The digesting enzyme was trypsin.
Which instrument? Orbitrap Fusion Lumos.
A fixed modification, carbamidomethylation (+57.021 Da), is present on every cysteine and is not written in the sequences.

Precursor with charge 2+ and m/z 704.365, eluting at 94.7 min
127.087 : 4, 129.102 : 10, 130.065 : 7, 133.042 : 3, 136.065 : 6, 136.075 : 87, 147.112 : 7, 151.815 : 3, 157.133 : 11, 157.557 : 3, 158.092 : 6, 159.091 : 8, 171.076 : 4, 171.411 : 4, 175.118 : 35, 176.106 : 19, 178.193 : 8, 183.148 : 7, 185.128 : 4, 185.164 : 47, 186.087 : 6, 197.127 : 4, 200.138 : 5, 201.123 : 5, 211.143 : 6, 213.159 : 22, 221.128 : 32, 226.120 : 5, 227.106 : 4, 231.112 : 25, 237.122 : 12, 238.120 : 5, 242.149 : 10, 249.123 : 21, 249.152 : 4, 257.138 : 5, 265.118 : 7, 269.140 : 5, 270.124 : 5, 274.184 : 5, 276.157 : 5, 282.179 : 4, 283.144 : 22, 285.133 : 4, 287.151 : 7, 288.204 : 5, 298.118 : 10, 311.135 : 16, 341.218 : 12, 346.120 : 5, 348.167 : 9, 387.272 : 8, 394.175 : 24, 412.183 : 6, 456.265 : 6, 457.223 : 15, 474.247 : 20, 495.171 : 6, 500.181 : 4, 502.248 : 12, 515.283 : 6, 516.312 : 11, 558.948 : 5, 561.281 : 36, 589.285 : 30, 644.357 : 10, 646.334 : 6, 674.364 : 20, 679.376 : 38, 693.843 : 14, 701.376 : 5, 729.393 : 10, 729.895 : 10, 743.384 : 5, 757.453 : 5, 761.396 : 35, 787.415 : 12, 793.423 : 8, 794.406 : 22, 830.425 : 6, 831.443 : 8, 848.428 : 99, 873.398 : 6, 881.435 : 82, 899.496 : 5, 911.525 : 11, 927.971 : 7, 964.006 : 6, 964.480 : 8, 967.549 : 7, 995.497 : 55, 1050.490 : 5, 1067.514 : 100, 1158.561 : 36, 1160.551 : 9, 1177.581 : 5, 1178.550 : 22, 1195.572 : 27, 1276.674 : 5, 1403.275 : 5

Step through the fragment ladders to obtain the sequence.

With a charge of 2+, the precursor at m/z 704.365 amounts to 1406.715 Da as a neutral molecule.

y fragments, read from the C-terminus, starting with one water and one proton (19.018):
y1 175.118: +156.100 = R
y2 274.184: +99.066 = V
y3 387.272: +113.088 = L/I
y4 516.312: +129.040 = E
y5 679.376: +163.064 = Y
y6 794.406: +115.030 = D
y7 881.435: +87.029 = S
y8 1067.514: +186.079 = W
y9 1195.572: +128.058 = Q
What remains between the final y ion and the whole peptide (MH+)? 212.15 = a gap, perhaps L/I + V

b fragments, read from the N-terminus, starting with one proton (1.007):
b2 213.159: +212.152 = a gap, perhaps L/I + V
b3 341.218: +128.059 = Q

These singly charged ions give only part of the sequence: (212.152 Da)QWSDYELVR. Any L could be I.

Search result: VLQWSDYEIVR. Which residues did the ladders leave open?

212.152 Da is VL, whose residues add up to 212.152.
Whole peptide: calculated 1406.719 Da, measured 1406.715.

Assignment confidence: 0.99
Annotation: 136.08 = immonium Y, 158.09 = y1-NH3, 159.09 = immonium W, 175.12 = y1, 185.16 = a2, 213.16 = b2, 274.18 = y2, 341.22 = b3, 387.27 = y3, 495.17 = SDYE internal, 516.31 = y4, 589.29 = y9-H2O++, 679.38 = y5, 794.41 = y6, 881.44 = y7, 1050.49 = y8-NH3, 1067.51 = y8, 1178.55 = y9-NH3, 1195.57 = y9